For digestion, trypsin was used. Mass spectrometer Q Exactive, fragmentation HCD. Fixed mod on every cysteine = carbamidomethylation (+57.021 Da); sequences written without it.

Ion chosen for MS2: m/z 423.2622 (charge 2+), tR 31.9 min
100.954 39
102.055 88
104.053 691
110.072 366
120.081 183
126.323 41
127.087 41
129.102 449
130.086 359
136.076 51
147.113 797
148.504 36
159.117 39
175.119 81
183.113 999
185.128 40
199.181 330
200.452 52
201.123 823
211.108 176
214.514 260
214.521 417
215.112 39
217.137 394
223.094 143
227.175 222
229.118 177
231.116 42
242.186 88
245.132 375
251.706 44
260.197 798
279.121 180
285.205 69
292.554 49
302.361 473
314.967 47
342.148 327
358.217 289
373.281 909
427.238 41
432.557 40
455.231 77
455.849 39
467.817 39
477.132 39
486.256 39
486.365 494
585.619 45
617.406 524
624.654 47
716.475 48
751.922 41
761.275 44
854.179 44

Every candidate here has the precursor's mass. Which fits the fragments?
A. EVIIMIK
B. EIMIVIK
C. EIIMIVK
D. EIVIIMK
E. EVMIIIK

E (EVMIIIK). Per candidate, the matched b and y ions number 5 for A, 3 for B, 2 for C, 2 for D and 7 for E.

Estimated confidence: high, 99%
Annotation:
147.113,y1
260.197,y2
373.281,y3
486.365,y4
617.406,y5
716.475,y6
229.118,b2
129.102,y1-H2O
130.086,y1-NH3
242.186,y2-H2O
211.108,b2-H2O
342.148,b3-H2O
455.231,b4-H2O
102.055,a1
201.123,a2
199.181,internal-II-CO
217.137,internal-MI-CO
227.175,internal-II
231.116,internal-VM
245.132,internal-MI
358.217,internal-MII
104.053,immonium M